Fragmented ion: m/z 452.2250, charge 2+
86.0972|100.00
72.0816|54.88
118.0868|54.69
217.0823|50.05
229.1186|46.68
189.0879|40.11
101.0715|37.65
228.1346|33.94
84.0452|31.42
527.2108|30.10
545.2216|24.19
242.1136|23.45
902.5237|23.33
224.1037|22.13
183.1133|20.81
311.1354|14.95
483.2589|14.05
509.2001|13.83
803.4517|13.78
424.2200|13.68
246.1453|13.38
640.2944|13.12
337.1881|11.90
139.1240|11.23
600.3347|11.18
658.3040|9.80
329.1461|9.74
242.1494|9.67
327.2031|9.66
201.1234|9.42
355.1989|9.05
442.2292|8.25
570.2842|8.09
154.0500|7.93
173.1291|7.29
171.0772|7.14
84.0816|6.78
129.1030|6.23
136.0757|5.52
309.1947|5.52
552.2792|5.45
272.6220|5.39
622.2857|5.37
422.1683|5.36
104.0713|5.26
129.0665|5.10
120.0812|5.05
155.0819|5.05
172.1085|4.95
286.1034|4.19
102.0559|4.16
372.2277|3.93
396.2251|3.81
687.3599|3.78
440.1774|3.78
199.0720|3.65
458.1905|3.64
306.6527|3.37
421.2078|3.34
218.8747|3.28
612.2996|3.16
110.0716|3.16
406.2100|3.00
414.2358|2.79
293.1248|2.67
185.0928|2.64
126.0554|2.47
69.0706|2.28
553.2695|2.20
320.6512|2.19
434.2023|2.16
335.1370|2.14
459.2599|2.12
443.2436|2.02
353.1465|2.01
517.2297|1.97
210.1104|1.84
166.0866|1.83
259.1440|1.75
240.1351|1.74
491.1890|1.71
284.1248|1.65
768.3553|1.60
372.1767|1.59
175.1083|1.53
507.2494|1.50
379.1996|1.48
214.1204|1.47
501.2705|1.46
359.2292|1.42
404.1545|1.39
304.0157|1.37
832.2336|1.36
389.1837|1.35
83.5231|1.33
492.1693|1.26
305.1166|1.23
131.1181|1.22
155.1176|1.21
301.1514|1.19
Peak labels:
  118.0868 y1
  246.1453 y2
  359.2292 y3
  600.3347 y6
  687.3599 y7
  217.0823 b2
  458.1905 b5
  545.2216 b6
  658.3040 b7
  228.1346 y2-H2O
  229.1186 y2-NH3
  199.0720 b2-H2O
  286.1034 b3-H2O
  440.1774 b5-H2O
  527.2108 b6-H2O
  640.2944 b7-H2O
  768.3553 b8-H2O
  189.0879 a2
  517.2297 a6
  155.0819 internal-PG
  173.1291 internal-SI-CO
  183.1133 internal-SI-H2O
  185.0928 internal-SP
  201.1234 internal-SI
  224.1037 internal-SPG-H2O
  242.1136 internal-SPG
  242.1494 internal-IQ
  329.1461 internal-SPGS
  355.1989 internal-PGSI
  483.2589 internal-PGSIQ
  72.0816 V immonium
  84.0452 E-H2O immonium
  86.0972 L/I immonium
  101.0715 Q immonium
  102.0559 E immonium
Sequences that fit: {"SESPGSIQV": "99%"}
Calculated monoisotopic mass: 902.4345 Da
Precursor mass error: +1.0 ppm
Cleavages seen: 6 of 8
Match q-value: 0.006
Source protein: Immunoglobulin superfamily member 11 (IGSF11, Q5DX21)
Species: Homo sapiens
Observed mass: 902.435 Da
Order not fixed by the main ion series: S1-E2, P4-G5

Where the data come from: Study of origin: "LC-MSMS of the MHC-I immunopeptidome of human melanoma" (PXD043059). The sample was taken from Homo sapiens. Conditions of this sample: extract: MHC class I immunoprecipitated peptides. Note that the peptides were measured with no protease digestion. Recorded on orbitrap.